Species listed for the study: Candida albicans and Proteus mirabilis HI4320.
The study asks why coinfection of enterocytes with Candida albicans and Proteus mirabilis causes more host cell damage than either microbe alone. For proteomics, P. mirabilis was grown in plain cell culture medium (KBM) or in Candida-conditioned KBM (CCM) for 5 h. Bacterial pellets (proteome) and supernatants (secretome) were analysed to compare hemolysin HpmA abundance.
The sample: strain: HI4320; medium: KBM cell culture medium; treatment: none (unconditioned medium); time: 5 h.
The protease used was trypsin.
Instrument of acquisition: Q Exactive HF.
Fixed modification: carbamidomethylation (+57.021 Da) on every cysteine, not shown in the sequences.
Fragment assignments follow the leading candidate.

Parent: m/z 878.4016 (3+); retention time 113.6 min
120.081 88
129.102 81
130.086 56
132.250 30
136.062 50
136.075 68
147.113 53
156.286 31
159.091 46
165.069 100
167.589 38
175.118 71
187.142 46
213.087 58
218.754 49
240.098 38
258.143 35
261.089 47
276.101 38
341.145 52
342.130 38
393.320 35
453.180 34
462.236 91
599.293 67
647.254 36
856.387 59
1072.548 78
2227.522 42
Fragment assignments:
147.113 y1 +K
462.236 y3 +WE
599.293 y4 +H
856.387 y6 +QE
276.101 b2 +M[+15.9949]Q
129.102 y1-18
130.086 y1-17
258.143 y2-18
341.145 b3-64
342.130 int. PED
136.075 Imm-Y
159.091 Imm-W
Sequence: M[+15.9949]QEQYRPEDIEQTIQEHWEK (0.90)
Modified residues: oxidation on M1; Precursor error: -1.3 ppm; Bonds covered: 5 of 19; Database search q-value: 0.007; Protein: Leucine--tRNA ligase (leuS, B4EV14); Location: 1-20